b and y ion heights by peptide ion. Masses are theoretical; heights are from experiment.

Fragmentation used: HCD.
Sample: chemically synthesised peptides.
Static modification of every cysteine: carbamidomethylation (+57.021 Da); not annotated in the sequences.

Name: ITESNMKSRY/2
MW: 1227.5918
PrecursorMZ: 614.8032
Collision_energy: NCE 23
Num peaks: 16
182.081 7 y1
215.139 24 b2
338.182 6 y2
344.182 5 b3
425.214 27 y3
443.216 22 y7++
507.737 67 y8++
524.266 51 b9++
553.309 24 y4
558.261 100 y9++
676.297 8 b6
684.350 18 y5
798.393 15 y6
885.425 40 y7
1014.467 51 y8
1115.515 11 y9

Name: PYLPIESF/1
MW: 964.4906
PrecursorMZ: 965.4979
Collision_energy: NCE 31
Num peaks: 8
166.086 16 y1
261.123 73 b2
374.207 42 b3
382.161 19 y3
471.260 26 b4
584.344 12 b5
592.298 100 y5
705.382 21 y6

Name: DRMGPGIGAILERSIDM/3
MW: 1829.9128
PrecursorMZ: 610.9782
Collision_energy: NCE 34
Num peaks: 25
150.058 46 y1
265.085 49 y2
272.135 3 b2
307.639 4 b6++
364.181 7 b7++
392.692 25 b8++
428.211 19 b9++
432.218 5 y7++
460.197 4 b4
484.753 3 b10++
488.760 2 y8++
614.271 44 b6
621.302 19 y5
683.867 19 b13++
727.383 49 b14++
750.345 64 y6
783.925 35 b15++
784.377 56 b8
841.438 54 b16++
855.414 85 b9
863.429 100 y7
968.498 24 b10
976.513 23 y8
1047.550 5 y9
1104.572 11 y10

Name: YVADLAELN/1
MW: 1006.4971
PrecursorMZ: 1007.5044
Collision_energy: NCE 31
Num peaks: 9
133.061 12 y1
246.145 26 y2
263.139 62 b2
334.176 23 b3
449.203 100 b4
562.287 45 b5
633.324 41 b6
762.367 35 b7
875.451 6 b8

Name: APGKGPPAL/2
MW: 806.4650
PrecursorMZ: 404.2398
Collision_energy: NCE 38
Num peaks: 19
132.102 64 y1
169.097 40 b2
203.139 12 y2
206.121 3 b5++
226.119 5 b3
254.648 100 b6++
300.192 36 y3
303.174 36 b7++
354.214 13 b4
368.721 23 y8++
397.245 83 y4
411.235 36 b5
454.266 24 y5
508.288 61 b6
582.361 10 y6
605.341 25 b7
639.382 48 y7
676.378 8 b8
736.435 11 y8

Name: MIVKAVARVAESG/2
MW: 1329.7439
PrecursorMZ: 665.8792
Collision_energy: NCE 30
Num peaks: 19
163.071 11 y2
245.132 65 b2
344.200 15 b3
435.273 4 b8++
472.295 5 b4
494.283 37 y10++
520.326 7 b10++
543.332 11 b5
543.817 39 y11++
584.847 18 b11++
600.359 11 y12++
618.321 6 y6
628.363 6 b12++
642.401 7 b6
689.358 26 y7
788.426 33 y8
859.463 100 y9
987.558 42 y10
1086.627 34 y11

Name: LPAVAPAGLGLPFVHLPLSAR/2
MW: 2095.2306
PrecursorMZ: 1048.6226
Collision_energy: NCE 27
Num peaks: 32
175.119 5 y1
211.144 6 b2
282.181 18 b3
333.188 3 y3
381.250 23 b4
452.287 50 b5
543.325 43 y5
549.340 4 b6
620.377 6 b7
656.409 13 y6
677.398 7 b8
790.482 9 b9
793.468 19 y7
822.983 83 y16++
847.504 7 b10
858.501 35 y17++
892.536 7 y8
908.036 8 y18++
943.554 6 y19++
960.588 21 b11
992.081 17 y20++
1039.605 7 y9
1136.657 72 y10
1249.742 8 y11
1306.763 31 y12
1419.847 7 y13
1440.836 5 b15
1476.869 13 y14
1547.906 5 y15
1553.920 16 b16
1644.958 100 y16
1715.995 24 y17

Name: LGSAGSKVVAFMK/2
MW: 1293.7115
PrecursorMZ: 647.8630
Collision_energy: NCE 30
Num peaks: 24
147.113 58 y1
171.113 28 b2
258.145 30 b3
278.153 60 y2
329.182 5 b4
425.222 20 y3
483.776 16 y9++
496.259 33 y4
519.294 36 y10++
562.810 75 y11++
591.321 100 y12++
595.327 22 y5
601.330 7 b7
694.396 29 y6
700.399 20 b8
799.467 21 b9
822.491 15 y7
870.504 30 b10
909.523 22 y8
966.544 57 y9
1017.573 44 b11
1037.581 7 y10
1124.613 7 y11
1148.613 15 b12

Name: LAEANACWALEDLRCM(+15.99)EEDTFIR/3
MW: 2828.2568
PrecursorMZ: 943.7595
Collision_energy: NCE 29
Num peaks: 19
175.119 19 y1
185.128 78 b2
314.171 46 b3
385.208 13 b4
536.319 36 y4
570.288 30 b6
651.346 12 y5
730.319 9 b7
743.345 68 y11++
780.389 12 y6
800.858 35 y12++
865.380 38 y13++
921.922 59 y14++
957.440 87 y15++
1050.480 87 y16++
1130.495 100 y17++
1223.035 58 y19++
1258.554 46 y20++
1323.075 35 y21++

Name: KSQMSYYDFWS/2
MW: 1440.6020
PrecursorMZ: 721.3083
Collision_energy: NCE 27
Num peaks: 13
106.050 2 y1
292.129 22 y2
344.193 2 b3
439.198 2 y3
475.233 4 b4
502.213 3 b8++
562.265 4 b5
668.787 7 b10++
725.329 9 b6
888.392 10 b7
1003.419 43 b8
1150.487 100 b9
1336.567 2 b10

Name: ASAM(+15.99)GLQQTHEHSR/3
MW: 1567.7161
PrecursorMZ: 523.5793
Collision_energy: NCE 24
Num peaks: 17
159.076 14 b2
230.114 4 b3
333.159 2 y5++
377.149 11 b4
383.683 2 y6++
399.210 2 y3
447.712 5 y7++
511.742 14 y8++
528.253 3 y4
547.254 2 b6
568.284 10 y9++
596.794 100 y10++
665.311 3 y5
670.312 61 y11++
697.810 1 b13++
705.831 62 y12++
749.347 13 y13++

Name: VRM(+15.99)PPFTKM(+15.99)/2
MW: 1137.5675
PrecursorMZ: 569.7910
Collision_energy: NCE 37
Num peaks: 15
166.053 100 y1
250.636 6 b4++
256.177 15 b2
294.148 36 y2
299.163 6 b5++
395.196 15 y3
403.212 28 b3
423.221 6 b7++
500.265 6 b4
542.264 3 y4
639.317 6 y5
736.370 12 y6
744.386 44 b6
845.434 30 b7
973.529 7 b8

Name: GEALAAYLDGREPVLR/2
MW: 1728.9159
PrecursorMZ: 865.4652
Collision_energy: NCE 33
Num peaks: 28
175.119 92 y1
187.071 27 b2
258.108 75 b3
288.203 10 y2
371.193 18 b4
387.271 3 y3
442.230 22 b5
471.262 5 y8++
484.324 100 y4
513.267 23 b6
527.804 5 y9++
609.336 8 y10++
613.367 15 y5
644.854 10 y11++
676.330 15 b7
680.373 10 y12++
736.915 12 y13++
772.433 85 y14++
789.414 5 b8
826.489 73 y7
904.441 13 b9
941.516 5 y8
1054.600 5 y9
1117.564 12 b11
1246.606 45 b12
1359.738 3 y12
1442.727 7 b14
1555.812 33 b15